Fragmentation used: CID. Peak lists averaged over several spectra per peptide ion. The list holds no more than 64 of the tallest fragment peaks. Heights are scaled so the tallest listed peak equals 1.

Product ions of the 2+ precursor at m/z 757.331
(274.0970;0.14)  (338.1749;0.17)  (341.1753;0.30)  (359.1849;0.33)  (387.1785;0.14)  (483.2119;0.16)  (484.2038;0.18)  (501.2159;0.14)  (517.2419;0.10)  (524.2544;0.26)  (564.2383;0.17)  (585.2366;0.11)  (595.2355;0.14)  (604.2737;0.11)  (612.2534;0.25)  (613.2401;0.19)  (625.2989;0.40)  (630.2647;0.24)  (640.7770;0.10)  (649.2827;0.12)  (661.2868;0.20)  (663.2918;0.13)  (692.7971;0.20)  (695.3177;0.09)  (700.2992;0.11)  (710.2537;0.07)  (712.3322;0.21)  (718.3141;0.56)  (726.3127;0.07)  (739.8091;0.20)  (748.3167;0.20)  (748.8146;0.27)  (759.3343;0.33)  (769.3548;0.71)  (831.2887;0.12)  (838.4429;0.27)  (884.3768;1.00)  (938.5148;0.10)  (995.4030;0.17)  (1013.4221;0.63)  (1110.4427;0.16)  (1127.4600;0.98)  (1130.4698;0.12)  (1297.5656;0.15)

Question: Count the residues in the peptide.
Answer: It has 13 residues.

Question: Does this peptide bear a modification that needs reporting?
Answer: No modifications to list.

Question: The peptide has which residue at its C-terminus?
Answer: Arginine (R).

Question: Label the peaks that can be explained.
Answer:
338.1749	y2 +YR
524.2544	y3 +W
625.2989	y4 +T
712.3322	y5 +S
769.3548	y6 +G
884.3768	y7 +D
1013.4221	y8 +E
1127.4600	y9 +N
564.2383	y9++
1297.5656	y11 +GI
649.2827	y11++
692.7971	y12++ +S
274.0970	b3 +ESG
387.1785	b4 +I
501.2159	b5 +N
630.2647	b6 +E
695.3177	y5-NH3
995.4030	y8-H2O
1110.4427	y9-NH3
640.7770	y11-NH3++
483.2119	b5-H2O
484.2038	b5-NH3
612.2534	b6-H2O
613.2401	b6-NH3
359.1849	a4
748.3167	parent-H2O++
748.8146	parent-NH3++

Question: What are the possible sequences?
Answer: ESGINEDGSTWYR (prob. 99%)

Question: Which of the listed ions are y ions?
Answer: y2, y3, y4, y5, y6, y7, y8, y9, y11 and y12.